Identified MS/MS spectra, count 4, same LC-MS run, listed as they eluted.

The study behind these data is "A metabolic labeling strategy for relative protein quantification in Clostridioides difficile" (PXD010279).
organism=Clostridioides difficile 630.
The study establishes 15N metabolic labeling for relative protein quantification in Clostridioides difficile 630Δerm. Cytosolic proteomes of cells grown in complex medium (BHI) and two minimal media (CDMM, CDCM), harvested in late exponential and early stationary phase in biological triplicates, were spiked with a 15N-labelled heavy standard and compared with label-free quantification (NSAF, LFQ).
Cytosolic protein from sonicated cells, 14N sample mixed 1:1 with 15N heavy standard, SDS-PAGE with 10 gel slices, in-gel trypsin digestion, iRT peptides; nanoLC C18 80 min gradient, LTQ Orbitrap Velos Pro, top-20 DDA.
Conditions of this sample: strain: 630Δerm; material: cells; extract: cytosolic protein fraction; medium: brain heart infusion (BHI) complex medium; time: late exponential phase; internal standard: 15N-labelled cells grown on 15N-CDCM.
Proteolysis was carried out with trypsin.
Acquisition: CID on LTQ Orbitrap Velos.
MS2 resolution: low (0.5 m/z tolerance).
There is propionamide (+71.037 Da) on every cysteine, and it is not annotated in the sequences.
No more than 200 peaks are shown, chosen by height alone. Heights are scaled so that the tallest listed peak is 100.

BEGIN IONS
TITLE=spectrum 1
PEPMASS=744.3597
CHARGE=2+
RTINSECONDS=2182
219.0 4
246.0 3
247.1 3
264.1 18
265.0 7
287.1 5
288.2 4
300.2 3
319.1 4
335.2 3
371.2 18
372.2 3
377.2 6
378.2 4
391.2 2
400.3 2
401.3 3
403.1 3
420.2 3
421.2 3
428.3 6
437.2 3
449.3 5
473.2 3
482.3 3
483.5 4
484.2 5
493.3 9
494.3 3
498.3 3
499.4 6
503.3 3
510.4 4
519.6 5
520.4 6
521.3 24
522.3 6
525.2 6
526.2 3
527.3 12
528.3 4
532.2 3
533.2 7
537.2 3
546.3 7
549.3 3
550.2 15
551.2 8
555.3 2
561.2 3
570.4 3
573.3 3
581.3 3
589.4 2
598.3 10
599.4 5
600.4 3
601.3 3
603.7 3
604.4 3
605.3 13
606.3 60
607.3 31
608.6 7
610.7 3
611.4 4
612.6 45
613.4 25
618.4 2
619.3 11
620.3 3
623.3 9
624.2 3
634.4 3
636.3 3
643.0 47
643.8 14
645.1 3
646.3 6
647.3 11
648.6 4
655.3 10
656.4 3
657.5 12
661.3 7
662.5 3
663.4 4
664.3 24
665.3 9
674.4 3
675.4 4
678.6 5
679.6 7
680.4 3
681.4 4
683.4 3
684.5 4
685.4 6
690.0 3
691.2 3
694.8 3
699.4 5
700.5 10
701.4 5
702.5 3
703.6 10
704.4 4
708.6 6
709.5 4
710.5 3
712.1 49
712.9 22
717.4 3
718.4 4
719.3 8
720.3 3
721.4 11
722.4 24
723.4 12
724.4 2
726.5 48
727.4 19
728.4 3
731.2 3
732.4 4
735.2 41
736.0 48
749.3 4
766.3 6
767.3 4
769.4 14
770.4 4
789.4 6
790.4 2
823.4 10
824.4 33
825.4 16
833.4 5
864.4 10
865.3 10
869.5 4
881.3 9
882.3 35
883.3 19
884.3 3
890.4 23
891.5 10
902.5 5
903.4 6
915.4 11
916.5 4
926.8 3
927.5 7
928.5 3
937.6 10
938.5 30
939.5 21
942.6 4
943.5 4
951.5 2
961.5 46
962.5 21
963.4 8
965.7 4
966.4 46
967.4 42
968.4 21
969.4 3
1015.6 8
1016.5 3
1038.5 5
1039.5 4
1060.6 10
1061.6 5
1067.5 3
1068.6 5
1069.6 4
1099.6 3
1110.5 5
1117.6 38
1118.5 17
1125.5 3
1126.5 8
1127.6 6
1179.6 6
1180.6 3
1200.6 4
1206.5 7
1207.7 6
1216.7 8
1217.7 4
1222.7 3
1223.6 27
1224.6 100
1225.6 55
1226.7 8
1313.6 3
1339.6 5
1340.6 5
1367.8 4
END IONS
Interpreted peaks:
m/z 546.3: y4
m/z 661.3: y5 +D
m/z 789.4: y6 +Q
m/z 890.4: y7 +T
m/z 961.5: y8 +A
m/z 1060.6: y9 +V
m/z 1117.6: y10 +G
m/z 1216.7: y11 +V
m/z 657.5: y12^2 +P
m/z 371.2: b3 +CPV
m/z 428.3: b4 +G
m/z 527.3: b5 +V
m/z 598.3: b6 +A
m/z 699.4: b7 +T
m/z 1200.6: b11
m/z 1099.6: y10-H2O
m/z 681.4: b7-H2O
m/z 735.2: precursor-H2O^2
m/z 372.2: b3 iso1
m/z 599.4: b6 iso1
m/z 662.5: y5 iso1
m/z 790.4: y6 iso1
m/z 891.5: y7 iso1
m/z 962.5: y8 iso1
m/z 1061.6: y9 iso1
m/z 1118.5: y10 iso1
m/z 1217.7: y11 iso1
Top hit: CPVGVATQDEELR
Est. probability: 99%
Protein's organism: Clostridioides difficile | Residues the ladder does not order: L12-R13

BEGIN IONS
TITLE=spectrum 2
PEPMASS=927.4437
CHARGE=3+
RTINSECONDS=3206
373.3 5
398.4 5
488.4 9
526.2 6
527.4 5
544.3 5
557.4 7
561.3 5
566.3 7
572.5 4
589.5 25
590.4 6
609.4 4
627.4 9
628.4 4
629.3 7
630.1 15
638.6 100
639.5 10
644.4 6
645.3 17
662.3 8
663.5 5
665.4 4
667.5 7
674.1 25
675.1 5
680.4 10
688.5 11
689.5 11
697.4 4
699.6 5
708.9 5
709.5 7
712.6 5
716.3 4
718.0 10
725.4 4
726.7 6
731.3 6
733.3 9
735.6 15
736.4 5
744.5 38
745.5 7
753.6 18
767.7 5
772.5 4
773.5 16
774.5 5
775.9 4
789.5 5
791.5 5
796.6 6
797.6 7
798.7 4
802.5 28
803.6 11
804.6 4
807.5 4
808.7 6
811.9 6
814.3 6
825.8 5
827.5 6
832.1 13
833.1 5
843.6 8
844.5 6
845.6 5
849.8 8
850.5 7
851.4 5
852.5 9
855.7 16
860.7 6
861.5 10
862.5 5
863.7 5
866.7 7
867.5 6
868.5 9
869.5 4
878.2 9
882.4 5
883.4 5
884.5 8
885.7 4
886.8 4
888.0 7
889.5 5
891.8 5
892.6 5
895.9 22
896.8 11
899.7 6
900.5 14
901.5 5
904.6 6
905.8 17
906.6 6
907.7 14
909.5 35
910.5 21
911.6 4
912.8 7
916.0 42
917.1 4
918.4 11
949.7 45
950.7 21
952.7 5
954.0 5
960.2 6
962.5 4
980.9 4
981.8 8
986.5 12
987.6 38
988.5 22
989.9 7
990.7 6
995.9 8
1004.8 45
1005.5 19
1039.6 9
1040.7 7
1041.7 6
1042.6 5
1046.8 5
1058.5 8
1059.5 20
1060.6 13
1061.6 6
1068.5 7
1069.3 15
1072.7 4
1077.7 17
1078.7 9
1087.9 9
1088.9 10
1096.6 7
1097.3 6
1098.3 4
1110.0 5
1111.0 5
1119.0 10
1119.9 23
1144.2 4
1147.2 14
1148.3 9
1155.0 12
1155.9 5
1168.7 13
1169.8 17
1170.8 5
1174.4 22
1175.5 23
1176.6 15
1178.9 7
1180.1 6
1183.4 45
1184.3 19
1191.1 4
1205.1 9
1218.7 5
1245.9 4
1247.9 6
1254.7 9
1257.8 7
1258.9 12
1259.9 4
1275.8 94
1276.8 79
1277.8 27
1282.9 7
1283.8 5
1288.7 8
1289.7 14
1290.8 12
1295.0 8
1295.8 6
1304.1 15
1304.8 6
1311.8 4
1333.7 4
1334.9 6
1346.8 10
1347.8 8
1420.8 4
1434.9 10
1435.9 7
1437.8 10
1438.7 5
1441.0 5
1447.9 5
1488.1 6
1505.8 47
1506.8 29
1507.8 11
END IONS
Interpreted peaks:
m/z 373.3: y3 +VVR
m/z 488.4: y4 +D
m/z 589.5: y5 +T
m/z 688.5: y6 +V
m/z 802.5: y7 +N
m/z 949.7: y8 +F
m/z 1077.7: y9 +Q
m/z 1275.8: y11 +PT
m/z 638.6: y11^2
m/z 1346.8: y12 +A
m/z 674.1: y12^2
m/z 1447.9: y13 +T
m/z 1004.8: y18^2
m/z 1155.0: y21^2 +ATK
m/z 1183.4: y22^2 +G
m/z 544.3: b6
m/z 645.3: b7 +T
m/z 773.5: b8 +K
m/z 1218.7: b12
m/z 1333.7: b13 +D
m/z 1434.9: b14 +T
m/z 718.0: b14^2
m/z 1505.8: b15 +A
m/z 753.6: b15^2
m/z 1147.2: b22^2
m/z 627.4: b7-H2O
m/z 744.5: b15-H2O^2
m/z 843.6: b17-H2O^2
m/z 852.5: b17^2 or b9-H2O
m/z 855.7: y15^2 or y24^3
m/z 590.4: y5 iso1
m/z 774.5: b8 iso1
m/z 803.6: y7 iso1
m/z 950.7: y8 iso1
m/z 1078.7: y9 iso1
m/z 1276.8: y11 iso1
m/z 1347.8: y12 iso1
m/z 1435.9: b14 iso1
m/z 1506.8: b15 iso1
Top hit: SEAQGATKPSNM[+15.9949]DTAPTQFNVTDVVR
Est. probability: 99%
Protein's organism: Clostridioides difficile | Residues the ladder does not order: S1-Q4, P9-M12, P16-T17, V24-R26

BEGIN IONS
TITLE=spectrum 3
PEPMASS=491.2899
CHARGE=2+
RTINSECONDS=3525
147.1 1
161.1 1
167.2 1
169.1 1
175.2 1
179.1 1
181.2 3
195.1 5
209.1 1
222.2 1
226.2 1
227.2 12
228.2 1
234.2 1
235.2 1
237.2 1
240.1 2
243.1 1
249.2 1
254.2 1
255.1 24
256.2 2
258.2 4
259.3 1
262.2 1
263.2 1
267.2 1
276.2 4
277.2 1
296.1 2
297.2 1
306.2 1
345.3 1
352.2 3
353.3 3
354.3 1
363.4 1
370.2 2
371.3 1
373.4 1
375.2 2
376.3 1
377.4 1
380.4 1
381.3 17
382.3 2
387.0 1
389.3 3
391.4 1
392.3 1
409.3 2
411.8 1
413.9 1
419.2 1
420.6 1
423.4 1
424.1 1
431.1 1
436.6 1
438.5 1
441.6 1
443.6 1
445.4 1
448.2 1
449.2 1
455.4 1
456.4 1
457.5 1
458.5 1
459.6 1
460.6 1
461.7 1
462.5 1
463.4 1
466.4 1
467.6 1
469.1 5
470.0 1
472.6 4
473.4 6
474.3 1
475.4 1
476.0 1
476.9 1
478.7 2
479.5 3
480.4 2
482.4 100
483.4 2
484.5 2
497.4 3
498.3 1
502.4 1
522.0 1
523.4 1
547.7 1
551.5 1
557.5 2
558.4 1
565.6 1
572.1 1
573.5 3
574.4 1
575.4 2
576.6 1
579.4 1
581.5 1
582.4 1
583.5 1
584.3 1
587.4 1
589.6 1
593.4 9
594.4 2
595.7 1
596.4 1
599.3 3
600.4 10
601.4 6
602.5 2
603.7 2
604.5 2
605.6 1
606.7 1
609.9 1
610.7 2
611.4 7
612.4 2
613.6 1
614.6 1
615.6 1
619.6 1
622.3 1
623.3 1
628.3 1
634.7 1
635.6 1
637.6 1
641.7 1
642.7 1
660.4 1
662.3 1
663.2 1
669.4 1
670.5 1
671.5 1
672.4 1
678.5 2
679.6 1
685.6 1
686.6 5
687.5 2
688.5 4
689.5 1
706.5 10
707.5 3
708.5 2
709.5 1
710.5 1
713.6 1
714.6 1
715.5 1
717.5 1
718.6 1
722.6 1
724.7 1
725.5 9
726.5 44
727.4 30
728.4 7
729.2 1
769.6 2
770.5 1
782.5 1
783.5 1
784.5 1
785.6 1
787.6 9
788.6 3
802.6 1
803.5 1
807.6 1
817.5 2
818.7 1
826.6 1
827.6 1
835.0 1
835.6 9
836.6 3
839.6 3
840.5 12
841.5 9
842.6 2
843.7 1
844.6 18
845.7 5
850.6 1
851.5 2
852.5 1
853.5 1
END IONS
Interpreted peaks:
m/z 276.2: y2 +EK
m/z 389.3: y3 +I
m/z 573.5: y5 +AL
m/z 686.6: y6 +I
m/z 787.6: y7 +T
m/z 844.6: y8 +G
m/z 195.1: b2 +HG
m/z 409.3: b4 +TI
m/z 593.4: b6 +AL
m/z 706.5: b7 +I
m/z 835.6: b8 +E
m/z 258.2: y2-H2O
m/z 769.6: y7-H2O
m/z 575.4: b6-H2O
m/z 688.5: b7-H2O
m/z 817.5: b8-H2O
m/z 381.3: a4
m/z 678.5: a7
m/z 482.4: precursor-H2O^2
m/z 574.4: y5 iso1
m/z 576.6: b6-H2O iso1
m/z 594.4: b6 iso1
m/z 687.5: y6 iso1
m/z 689.5: b7-H2O iso1
m/z 707.5: b7 iso1
m/z 770.5: y7-H2O iso1
m/z 788.6: y7 iso1
m/z 818.7: b8-H2O iso1
m/z 836.6: b8 iso1
m/z 845.7: y8 iso1
Top hit: HGTIALIEK
Est. probability: 99%
Protein's organism: Clostridioides difficile | Residues the ladder does not order: A5-L6

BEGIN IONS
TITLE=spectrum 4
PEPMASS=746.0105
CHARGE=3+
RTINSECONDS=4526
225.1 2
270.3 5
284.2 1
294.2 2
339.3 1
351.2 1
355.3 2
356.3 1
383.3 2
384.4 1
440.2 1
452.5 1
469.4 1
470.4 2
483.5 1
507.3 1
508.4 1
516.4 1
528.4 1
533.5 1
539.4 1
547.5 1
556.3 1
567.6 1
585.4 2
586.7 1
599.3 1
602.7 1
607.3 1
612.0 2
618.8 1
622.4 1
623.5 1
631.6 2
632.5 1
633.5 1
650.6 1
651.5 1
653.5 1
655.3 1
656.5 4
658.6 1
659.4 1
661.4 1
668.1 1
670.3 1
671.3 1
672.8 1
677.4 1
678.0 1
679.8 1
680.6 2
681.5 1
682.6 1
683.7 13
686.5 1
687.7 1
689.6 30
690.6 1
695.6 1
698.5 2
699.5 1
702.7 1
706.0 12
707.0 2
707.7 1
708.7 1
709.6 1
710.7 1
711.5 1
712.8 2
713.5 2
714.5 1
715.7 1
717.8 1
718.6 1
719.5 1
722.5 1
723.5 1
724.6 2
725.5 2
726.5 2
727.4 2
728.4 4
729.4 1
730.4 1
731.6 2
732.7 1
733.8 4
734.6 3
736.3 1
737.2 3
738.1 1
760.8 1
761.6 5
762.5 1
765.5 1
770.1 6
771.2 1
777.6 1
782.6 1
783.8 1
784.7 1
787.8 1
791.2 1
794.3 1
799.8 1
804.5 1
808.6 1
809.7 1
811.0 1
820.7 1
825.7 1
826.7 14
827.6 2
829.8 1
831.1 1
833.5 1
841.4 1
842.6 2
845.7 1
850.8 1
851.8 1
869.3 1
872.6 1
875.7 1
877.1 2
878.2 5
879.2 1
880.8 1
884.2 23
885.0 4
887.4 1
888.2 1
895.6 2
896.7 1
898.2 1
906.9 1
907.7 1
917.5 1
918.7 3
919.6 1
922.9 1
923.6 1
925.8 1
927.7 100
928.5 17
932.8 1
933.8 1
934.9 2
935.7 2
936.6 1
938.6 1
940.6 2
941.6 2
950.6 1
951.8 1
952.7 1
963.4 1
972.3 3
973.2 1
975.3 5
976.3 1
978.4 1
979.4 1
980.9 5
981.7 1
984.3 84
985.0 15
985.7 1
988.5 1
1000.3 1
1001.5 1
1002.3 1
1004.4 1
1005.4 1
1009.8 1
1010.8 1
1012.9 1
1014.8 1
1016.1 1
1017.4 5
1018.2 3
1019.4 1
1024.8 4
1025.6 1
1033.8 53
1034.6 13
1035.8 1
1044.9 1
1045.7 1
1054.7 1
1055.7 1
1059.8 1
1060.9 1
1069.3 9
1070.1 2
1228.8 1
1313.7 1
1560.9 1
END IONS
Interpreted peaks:
m/z 728.4: y6
m/z 706.0: y12^2
m/z 770.1: y13^2 +Q
m/z 884.2: y15^2 +DI
m/z 927.7: y16^2 +S
m/z 984.3: y17^2 +L
m/z 656.5: y17^3
m/z 1033.8: y18^2 +V
m/z 1069.3: y19^2 +A
m/z 270.3: b3 +VAV
m/z 383.3: b4 +L
m/z 972.3: b18^2
m/z 918.7: y16-H2O^2
m/z 683.7: y18-H2O^3
m/z 689.6: y18^3 or b13-H2O^2
m/z 826.7: y14^2 or b8
m/z 384.4: b4 iso1
m/z 729.4: y6 iso1
Top hit: VAVLSDIQGMEDHLGDM[+15.9949]DFK
Est. probability: 95%
Protein's organism: Clostridioides difficile | Residues the ladder does not order: D6-I7, G9-L14, G15-D18, F19-K20